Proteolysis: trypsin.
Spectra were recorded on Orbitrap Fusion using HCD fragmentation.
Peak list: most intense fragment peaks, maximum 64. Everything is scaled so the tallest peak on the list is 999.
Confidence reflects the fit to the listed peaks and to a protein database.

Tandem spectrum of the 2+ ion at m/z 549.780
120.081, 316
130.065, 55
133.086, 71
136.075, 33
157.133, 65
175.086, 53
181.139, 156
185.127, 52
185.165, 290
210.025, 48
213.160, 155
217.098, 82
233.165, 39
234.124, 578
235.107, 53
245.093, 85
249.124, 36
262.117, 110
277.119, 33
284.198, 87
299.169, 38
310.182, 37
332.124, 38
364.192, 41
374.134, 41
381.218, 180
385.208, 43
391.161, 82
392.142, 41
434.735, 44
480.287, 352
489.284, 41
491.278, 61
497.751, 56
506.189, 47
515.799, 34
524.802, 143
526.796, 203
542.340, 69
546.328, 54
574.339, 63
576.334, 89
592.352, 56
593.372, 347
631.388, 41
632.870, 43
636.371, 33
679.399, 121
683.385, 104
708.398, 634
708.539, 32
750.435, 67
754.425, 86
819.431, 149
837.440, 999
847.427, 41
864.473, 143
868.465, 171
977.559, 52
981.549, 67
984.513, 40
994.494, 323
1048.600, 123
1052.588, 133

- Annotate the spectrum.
  181.139 y1 +R(+6), 310.182 y2 +E, 381.218 y3 +A, 480.287 y4 +V, 593.372 y5 +I, 708.398 y6 +D, 837.440 y7 +E, 984.513 y8 +F, 262.117 b2 +NF, 391.161 b3 +E, 506.189 b4 +D, 364.192 y3-17, 819.431 y7-18, 245.093 b2-17, 374.134 b3-17, 234.124 a2, 185.165 internal IV-28, 213.160 internal IV, 249.124 internal FE-28, 277.119 internal FE, 284.198 internal IVA, 392.142 internal FED, 120.081 imm(F)

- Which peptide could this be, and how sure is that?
  NFEDIVAER(+6), very strong, 99%

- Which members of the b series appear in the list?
  b2, b3 and b4.

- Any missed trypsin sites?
  No.